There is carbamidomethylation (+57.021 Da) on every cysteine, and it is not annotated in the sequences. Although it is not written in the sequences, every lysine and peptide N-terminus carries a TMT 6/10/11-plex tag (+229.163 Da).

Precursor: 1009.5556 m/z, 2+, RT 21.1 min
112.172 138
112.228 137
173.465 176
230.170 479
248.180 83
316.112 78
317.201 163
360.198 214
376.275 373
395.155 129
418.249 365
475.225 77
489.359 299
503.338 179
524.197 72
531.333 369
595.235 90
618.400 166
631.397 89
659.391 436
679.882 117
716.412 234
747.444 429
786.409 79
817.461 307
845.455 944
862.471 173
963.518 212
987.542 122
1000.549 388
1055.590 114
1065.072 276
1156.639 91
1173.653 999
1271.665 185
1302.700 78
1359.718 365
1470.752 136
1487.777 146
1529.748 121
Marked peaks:
1173.653  y(8)
845.455  b(6)
230.170  intact tag
659.391  b(4)
747.444  y(4)
1000.549  prec-18^2
376.275  y(1)
531.333  b(3)
418.249  b(2)
1359.718  y(10)
817.461  a(6)
489.359  y(2)
716.412  b(5)
963.518  y(6)
1271.665  b(10)
503.338  a(3)
862.471  y(5)
618.400  y(3)
317.201  b(1)
1487.777  y(11)
1470.752  y(11)-17
1529.748  b(12)
1055.590  b(8)
1156.639  b(9)
631.397  a(4)
1302.700  y(9)
Rank 1: STIQGEPLTDEELK
Estimated confidence: 99%
Modifications: only the fixed ones
Monoisotopic mass: 2017.0985 Da
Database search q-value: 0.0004
Precursor neutral mass: 2017.097 Da
Stretches of unproven order: P7-L8

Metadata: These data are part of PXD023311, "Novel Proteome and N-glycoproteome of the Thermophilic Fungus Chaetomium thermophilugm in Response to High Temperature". Taxon: Thermochaetoides thermophila. The sample: strain: CGMCC 3.17990; material: mycelium; medium: CCM medium; time: 3 days growth; temperature: 30, 50 and 55 °C mixed in one TMT set; fraction: 2. Digested with trypsin. Fragment spectra were generated by HCD and measured on Q Exactive Plus.